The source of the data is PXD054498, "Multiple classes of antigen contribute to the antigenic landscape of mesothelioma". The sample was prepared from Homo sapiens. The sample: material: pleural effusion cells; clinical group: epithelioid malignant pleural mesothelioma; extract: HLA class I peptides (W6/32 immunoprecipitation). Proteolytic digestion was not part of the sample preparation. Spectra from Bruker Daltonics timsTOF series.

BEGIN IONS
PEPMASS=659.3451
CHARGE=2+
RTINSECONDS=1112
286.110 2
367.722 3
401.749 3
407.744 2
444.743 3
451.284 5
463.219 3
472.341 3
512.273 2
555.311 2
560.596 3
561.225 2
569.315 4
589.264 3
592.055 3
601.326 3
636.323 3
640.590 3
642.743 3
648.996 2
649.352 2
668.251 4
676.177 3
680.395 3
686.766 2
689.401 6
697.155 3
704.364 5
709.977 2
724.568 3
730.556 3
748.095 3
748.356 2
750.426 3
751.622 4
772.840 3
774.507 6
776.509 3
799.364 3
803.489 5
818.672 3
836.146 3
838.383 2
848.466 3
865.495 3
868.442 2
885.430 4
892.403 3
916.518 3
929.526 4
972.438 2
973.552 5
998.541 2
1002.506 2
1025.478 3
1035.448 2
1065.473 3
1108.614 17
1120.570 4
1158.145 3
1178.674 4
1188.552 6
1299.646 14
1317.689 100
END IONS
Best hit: RYIKQLGGGYY
Match confidence: fairly high, 90%
Competing matches: none close
PTMs: none; Monoisotopic mass: 1316.6877 Da; Intensity explained: 39%; Cleavages seen: 6 of 10; Protein: Deoxynucleoside triphosphate triphosphohydrolase SAMHD1 (SAMHD1, Q9Y3Z3); Species: Homo sapiens; Measured neutral mass: 1316.676 Da
Fragment ions: y8 (885.430), y9 (998.541), b5 (689.401), b6^2 (401.749), b8 (916.518), b9 (973.552), y8-17 (868.442), precursor (1317.689)